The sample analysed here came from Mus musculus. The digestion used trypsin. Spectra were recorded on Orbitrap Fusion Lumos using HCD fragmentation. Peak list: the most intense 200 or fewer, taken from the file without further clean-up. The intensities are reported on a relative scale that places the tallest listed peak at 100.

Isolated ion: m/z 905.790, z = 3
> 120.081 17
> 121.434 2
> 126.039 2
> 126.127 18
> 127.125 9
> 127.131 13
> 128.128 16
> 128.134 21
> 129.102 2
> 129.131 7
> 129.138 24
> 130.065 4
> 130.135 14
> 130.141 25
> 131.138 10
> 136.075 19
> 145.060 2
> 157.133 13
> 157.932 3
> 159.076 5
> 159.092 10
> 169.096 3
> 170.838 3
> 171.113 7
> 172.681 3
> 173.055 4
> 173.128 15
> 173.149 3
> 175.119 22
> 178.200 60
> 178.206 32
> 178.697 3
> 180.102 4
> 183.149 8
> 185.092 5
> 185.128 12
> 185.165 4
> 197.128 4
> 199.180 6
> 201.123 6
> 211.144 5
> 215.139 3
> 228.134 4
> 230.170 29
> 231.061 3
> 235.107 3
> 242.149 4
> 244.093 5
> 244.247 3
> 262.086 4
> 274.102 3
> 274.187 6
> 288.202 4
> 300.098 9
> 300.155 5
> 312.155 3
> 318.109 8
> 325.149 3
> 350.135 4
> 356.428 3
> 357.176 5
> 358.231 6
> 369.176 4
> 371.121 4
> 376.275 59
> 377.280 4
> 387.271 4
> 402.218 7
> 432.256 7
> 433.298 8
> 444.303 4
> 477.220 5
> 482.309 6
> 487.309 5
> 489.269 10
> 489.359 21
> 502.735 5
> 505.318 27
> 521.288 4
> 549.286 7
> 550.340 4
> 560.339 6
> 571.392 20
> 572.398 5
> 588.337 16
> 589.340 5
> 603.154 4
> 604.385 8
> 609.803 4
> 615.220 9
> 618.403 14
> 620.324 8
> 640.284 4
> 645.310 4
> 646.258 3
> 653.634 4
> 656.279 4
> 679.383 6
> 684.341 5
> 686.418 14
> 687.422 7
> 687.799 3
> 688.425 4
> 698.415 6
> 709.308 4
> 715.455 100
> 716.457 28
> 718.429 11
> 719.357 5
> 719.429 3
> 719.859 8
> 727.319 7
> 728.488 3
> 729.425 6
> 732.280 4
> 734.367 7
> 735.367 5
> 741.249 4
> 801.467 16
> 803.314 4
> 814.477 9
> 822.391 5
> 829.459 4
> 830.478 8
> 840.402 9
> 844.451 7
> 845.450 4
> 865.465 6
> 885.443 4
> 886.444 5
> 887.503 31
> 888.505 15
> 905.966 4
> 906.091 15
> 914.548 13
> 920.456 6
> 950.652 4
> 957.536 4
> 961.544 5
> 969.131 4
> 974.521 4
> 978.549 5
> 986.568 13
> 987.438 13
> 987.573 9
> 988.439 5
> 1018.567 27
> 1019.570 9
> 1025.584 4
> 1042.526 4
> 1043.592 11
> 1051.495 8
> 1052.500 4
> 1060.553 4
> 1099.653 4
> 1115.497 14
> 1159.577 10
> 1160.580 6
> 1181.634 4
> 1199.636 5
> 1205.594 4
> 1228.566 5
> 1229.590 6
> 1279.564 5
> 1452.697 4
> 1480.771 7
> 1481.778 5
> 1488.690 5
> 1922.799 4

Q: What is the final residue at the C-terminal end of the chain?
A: Lysine, K.

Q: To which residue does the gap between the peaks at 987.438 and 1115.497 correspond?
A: Observed difference: 128.059. Matching residue: glutamine (Q). Residue mass: 128.059.

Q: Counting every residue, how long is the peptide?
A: Residue count: 23.

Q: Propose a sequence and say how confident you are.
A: ALASC(cam)HSLM(ox)QLDDGTLVGDPLEK(tmt), probability 99%

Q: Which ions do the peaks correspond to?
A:
- reporter ion, 126.127
- reporter ion, 127.125
- reporter ion, 127.131
- reporter ion, 128.128
- reporter ion, 128.134
- reporter ion, 129.131
- reporter ion, 129.138
- reporter ion, 130.135
- reporter ion, 130.141
- reporter ion, 131.138
- a2, 157.133
- b2, 185.128
- intact tag, 230.170
- internal DGT, 274.102
- internal QLD, 357.176
- y4++, 358.231
- internal VGDP, 369.176
- y1, 376.275
- y1 13C, 377.280
- y2-H2O, 487.309
- y2, 505.318
- y3, 618.403
- b6, 640.284
- b7-H2O, 709.308
- y4, 715.455
- y4 13C, 716.457
- b7, 727.319
- b8-H2O, 822.391
- y5, 830.478
- b8, 840.402
- y6, 887.503
- y6 13C, 888.505
- y7, 986.568
- b9, 987.438
- y7 13C, 987.573
- b9 13C, 988.439
- b10-CH4SO, 1051.495
- b10-CH4SO 13C, 1052.500
- y8, 1099.653
- b10, 1115.497

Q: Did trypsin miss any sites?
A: There are none.

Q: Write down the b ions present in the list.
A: b2, b6, b7, b8, b9 and b10.

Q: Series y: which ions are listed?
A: y1, y2, y3, y4, y5, y6, y7 and y8.

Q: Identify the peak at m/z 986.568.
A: The ion at m/z 986.568 is y7, corresponding to the last 7 residues (VGDPLEK), charge 1+.